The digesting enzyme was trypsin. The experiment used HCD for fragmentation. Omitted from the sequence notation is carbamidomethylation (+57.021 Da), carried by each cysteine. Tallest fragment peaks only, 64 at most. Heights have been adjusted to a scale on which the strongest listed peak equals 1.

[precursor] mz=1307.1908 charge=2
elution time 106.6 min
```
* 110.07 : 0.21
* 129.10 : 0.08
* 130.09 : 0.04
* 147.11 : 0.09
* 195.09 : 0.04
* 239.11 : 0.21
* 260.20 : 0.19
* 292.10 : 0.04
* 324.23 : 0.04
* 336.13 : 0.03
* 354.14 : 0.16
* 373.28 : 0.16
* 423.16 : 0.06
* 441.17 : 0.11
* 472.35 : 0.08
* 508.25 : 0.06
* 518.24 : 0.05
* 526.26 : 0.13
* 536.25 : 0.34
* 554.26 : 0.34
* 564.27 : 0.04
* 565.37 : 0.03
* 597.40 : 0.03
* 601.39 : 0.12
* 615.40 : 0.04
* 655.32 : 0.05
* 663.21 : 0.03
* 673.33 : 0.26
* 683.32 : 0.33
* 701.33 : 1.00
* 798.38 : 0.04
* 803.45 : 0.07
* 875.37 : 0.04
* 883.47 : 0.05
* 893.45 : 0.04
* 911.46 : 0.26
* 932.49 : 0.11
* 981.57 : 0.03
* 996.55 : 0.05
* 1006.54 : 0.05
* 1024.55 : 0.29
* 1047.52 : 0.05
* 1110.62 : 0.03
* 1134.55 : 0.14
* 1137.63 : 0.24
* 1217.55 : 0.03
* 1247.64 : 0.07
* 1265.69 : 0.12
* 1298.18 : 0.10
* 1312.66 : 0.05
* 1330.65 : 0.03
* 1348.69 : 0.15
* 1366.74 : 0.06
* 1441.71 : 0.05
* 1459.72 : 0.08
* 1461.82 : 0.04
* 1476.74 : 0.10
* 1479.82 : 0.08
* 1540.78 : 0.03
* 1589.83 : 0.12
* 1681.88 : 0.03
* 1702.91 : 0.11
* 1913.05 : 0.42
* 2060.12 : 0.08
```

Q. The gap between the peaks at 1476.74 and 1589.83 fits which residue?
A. The gap equals 113.09 and corresponds to leucine or isoleucine (L/I), which has a residue mass of 113.08.

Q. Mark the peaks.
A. 110.07 is immonium H | 129.10 is y1-H2O | 130.09 is y1-NH3 | 147.11 is y1 | 239.11 is b2 | 260.20 is y2 | 324.23 is int. PIL | 336.13 is b3-H2O | 354.14 is b3 | 373.28 is y3 | 423.16 is b4-H2O | 441.17 is b4 | 472.35 is y4 | 526.26 is a5 | 536.25 is b5-H2O | 554.26 is b5 | 565.37 is int. PILLQ | 601.39 is y5 | 673.33 is a6 | 683.32 is b6-H2O | 701.33 is b6 | 798.38 is b7 | 803.45 is y7 | 883.47 is a8 | 893.45 is b8-H2O | 911.46 is b8 | 932.49 is y8 | 996.55 is a9 | 1006.54 is b9-H2O | 1024.55 is b9 | 1047.52 is y9 | 1134.55 is y10 | 1137.63 is b10 | 1247.64 is y11 | 1265.69 is b11 | 1298.18 is parent-H2O 2+ | 1348.69 is y12 | 1366.74 is b12 | 1459.72 is y13-NH3 | 1461.82 is b13-H2O | 1476.74 is y13 | 1479.82 is b13 | 1589.83 is y14 | 1681.88 is b15 | 1702.91 is y15 | 1913.05 is y17 | 2060.12 is y18

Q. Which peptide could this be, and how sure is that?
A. HTDSLFPILLQTLSDESDEVILK
Confidence in the match: firm

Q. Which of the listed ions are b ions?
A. b2, b3, b4, b5, b6, b7, b8, b9, b10, b11, b12, b13 and b15.

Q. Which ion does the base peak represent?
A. Ion: b6. m/z: 701.33. Corresponds to the first 6 residues (HTDSLF), charge 1+.

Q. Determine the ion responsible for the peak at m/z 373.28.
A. The signal at m/z 373.28 is annotated y3: the last 3 residues (ILK), charge 1+.

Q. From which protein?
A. Protein VAC14 homolog (VAC14, Q08AM6), residues 439 to 461.